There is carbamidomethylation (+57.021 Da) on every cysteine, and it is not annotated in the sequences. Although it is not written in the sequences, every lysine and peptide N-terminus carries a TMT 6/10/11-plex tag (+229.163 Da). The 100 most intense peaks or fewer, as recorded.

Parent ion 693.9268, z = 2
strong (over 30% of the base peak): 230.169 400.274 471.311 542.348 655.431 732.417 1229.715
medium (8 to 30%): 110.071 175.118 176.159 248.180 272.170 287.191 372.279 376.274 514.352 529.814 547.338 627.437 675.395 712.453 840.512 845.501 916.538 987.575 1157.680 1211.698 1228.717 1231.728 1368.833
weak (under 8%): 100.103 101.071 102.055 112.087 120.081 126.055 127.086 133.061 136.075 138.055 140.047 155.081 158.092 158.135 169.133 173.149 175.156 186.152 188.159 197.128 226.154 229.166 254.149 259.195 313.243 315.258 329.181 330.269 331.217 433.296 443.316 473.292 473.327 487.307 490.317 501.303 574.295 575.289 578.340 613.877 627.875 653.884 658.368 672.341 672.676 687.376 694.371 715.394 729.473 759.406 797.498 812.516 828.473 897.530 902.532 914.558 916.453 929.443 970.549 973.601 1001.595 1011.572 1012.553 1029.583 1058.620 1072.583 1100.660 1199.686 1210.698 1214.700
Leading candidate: GLAAIGQGNK
How sure: high, 99%
Other possibilities: nothing close
PTMs: only the fixed ones; Precursor error: -0.4 ppm; Matched intensity: 61%; Bonds covered: 9 of 9; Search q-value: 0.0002; Neutral mass: 1385.839 Da
Peak assignments: 376.274 [y1] | 490.317 [y2] | 547.338 [y3] | 675.395 [y4] | 732.417 [y5] | 845.501 [y6] | 916.538 [y7] | 987.575 [y8] | 1100.660 [y9] | 287.191 [b1] | 400.274 [b2] | 471.311 [b3] | 542.348 [b4] | 655.431 [b5] | 712.453 [b6] | 840.512 [b7] | 897.530 [b8] | 1011.572 [b9] | 473.292 [y2-NH3] | 658.368 [y4-NH3] | 715.394 [y5-NH3] | 828.473 [y6-NH3] | 970.549 [y8-NH3] | 259.195 [a1] | 372.279 [a2] | 443.316 [a3] | 514.352 [a4] | 627.437 [a5] | 812.516 [a7] | 101.071 [Q immonium] | 230.169 [cleaved tag]

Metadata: Organism(s): Nematostella vectensis. Sample details: material: decellularized mesoglea (extracellular matrix). Digestion: trypsin. Tandem mass spectra were obtained on Q Exactive.